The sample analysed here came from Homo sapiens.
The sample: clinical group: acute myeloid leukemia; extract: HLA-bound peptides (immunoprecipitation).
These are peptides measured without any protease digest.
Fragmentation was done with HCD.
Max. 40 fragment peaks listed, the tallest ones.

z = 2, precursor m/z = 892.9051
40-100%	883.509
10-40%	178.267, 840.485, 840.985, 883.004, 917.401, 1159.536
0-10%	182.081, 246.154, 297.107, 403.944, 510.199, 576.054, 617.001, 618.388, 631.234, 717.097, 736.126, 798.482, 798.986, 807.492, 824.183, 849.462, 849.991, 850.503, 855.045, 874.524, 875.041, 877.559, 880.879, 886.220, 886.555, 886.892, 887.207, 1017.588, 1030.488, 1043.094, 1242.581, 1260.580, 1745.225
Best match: SERLNMGEIETLDDY (good)
Modified residues: none
Intensity explained: 14%
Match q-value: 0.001
Organism: Homo sapiens
Stretches of unproven order: S1-E8, L12-D13
Explained peaks: b8 at 917.401, b10 at 1159.536, b9 at 1030.488, b11 at 1260.580, b11-H2O at 1242.581, y2 at 297.107, y1 at 182.081